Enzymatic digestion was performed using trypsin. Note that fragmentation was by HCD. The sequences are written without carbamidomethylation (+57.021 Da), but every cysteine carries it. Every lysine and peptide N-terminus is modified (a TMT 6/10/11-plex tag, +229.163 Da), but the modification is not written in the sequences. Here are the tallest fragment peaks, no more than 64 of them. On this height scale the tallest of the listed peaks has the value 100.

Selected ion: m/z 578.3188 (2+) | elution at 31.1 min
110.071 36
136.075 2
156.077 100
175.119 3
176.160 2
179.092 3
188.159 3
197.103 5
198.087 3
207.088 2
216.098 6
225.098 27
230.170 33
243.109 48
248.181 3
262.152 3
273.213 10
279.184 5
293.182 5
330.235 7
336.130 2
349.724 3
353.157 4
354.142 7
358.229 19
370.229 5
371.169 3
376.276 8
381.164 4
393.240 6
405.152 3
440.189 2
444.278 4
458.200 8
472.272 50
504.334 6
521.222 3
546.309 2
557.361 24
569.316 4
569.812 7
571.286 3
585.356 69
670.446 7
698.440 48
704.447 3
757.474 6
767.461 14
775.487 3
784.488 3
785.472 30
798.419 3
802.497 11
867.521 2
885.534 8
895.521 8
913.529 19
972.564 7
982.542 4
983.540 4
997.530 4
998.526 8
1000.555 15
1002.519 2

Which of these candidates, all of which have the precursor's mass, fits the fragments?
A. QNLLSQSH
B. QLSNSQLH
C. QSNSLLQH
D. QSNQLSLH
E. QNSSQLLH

A, namely QNLLSQSH. Matched b and y ions: 13 for A, 4 for B, 4 for C, 4 for D and 5 for E.

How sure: firm
Matched peaks: 110.07 imm(H) | 156.08 y1 | 198.09 internal SQ-H2O | 216.10 internal SQ | 225.10 y2-H2O | 230.17 whole tag | 243.11 y2 | 330.24 a1 | 353.16 y3-H2O | 354.14 y3-NH3 | 358.23 b1 | 371.17 y3 | 440.19 y4-H2O | 444.28 a2 | 458.20 y4 | 472.27 b2 | 557.36 a3 | 569.32 precursor-H2O++ | 569.81 precursor-NH3++ | 571.29 y5 | 585.36 b3 | 670.45 a4 | 698.44 b4 | 757.47 a5 | 767.46 b5-H2O | 785.47 b5 | 798.42 y7 | 885.53 a6 | 895.52 b6-H2O | 913.53 b6 | 972.56 a7 | 983.54 b7-NH3 | 1000.56 b7